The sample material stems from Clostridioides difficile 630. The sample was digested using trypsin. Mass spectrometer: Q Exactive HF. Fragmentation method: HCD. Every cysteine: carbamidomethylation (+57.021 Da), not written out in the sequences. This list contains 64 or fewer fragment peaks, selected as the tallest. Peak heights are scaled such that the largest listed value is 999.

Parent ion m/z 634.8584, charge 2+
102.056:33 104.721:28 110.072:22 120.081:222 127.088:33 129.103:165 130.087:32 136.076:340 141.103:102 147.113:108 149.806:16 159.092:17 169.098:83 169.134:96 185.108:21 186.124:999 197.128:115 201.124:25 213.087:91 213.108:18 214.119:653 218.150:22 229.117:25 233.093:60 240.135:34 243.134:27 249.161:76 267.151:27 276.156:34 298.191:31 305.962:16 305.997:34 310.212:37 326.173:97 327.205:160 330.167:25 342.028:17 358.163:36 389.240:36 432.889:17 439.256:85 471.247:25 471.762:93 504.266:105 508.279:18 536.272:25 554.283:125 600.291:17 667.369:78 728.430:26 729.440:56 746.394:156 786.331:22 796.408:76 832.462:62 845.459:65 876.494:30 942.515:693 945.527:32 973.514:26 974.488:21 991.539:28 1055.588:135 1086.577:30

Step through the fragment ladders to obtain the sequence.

Neutral precursor mass: 1267.702 Da, from m/z 634.8584 at charge 2+.

y ions, from the C-terminus, starting at water plus a proton (19.018):
y1 147.113: +128.095 = K
y2 276.156: +129.043 = E
y3 389.240: +113.084 = L/I
y4 504.266: +115.026 = D
y6 746.394: +242.128 = a gap that may be E + L/I, or K + N (this step gives no order)
y7 845.459: +99.065 = V
y8 942.515: +97.056 = P
From: last y ion; to: whole peptide (MH+); difference: 326.19 = a gap that this step does not resolve

Reading the b ions from the N-terminus, with a proton (1.007) as the start:
b2 214.119: +213.112 = a gap that may be G + R, or N + V (this step gives no order)
b3 327.205: +113.086 = L/I

These singly charged ions give only part of the sequence: [213.112]LPV[242.128]DLEK. L = Leu or Ile.

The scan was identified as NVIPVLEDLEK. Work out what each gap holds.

Gap 213.112 -> NV (213.111)
Gap 242.128 -> LE (242.127)
Calculated mass 1267.702 Da; observed 1267.702 Da.

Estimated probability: 99%
Annotated peaks: 186.12 a2 | 942.52 y8 | 214.12 b2 | 129.10 y1-H2O | 327.21 b3 | 746.39 y6 | 554.28 internal PVLED | 197.13 internal PV | 147.11 y1 | 504.27 y4 | 169.13 internal PV-CO | 471.76 y8++ | 439.26 internal PVLE | 667.37 internal PVLEDL | 845.46 y7 | 310.21 internal VIP | 358.16 internal LED | 389.24 y3 | 276.16 y2 | 102.06 imm(E) | 130.09 y1-NH3 | 243.13 internal LE | 201.12 internal DL-CO | 229.12 internal DL | 471.25 internal LEDL